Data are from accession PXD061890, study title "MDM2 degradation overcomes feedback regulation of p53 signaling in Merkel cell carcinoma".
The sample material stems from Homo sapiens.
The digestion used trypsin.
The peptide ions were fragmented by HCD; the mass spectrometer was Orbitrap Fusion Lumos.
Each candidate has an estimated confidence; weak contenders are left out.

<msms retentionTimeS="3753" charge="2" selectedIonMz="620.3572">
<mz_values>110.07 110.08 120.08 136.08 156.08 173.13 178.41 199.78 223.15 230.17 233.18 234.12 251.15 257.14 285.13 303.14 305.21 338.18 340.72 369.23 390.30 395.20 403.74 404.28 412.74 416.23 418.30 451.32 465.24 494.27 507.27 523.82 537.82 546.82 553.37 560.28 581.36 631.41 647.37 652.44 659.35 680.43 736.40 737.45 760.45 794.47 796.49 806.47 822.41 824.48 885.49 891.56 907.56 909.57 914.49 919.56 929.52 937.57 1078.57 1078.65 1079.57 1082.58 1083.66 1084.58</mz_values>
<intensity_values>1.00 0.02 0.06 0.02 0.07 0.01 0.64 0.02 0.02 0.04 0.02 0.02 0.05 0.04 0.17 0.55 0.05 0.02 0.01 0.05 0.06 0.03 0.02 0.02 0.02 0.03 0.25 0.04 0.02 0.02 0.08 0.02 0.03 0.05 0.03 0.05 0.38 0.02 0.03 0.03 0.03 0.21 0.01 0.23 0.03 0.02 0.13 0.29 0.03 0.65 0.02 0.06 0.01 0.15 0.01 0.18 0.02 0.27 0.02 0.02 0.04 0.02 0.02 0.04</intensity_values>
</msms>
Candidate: [TMTpro]-LYVGSLHF (very high)
Formula: C54[13C]7H91N11[15N]2O14; Calculated mass: 1238.6984 Da; Share of listed intensity explained: 75%; Cleavage: one end was not made by the enzyme
Peak annotations: 110.07 [Imm-H], 120.08 [Imm-F], 136.08 [Imm-Y], 223.15 [LH-CO internal], 251.15 [LH internal], 285.13 [y2-H2O], 303.14 [y2], 305.21 [cleaved tag], 338.18 [SLH internal], 390.30 [a1], 395.20 [GSLH internal], 416.23 [y3], 418.30 [b1], 537.82 [b7^2], 553.37 [a2], 560.28 [y5], 581.36 [b2], 652.44 [a3], 659.35 [y6], 680.43 [b3], 737.45 [b4], 796.49 [a5], 806.47 [b5-H2O], 822.41 [y7], 824.48 [b5], 909.57 [a6], 919.56 [b6-H2O], 937.57 [b6]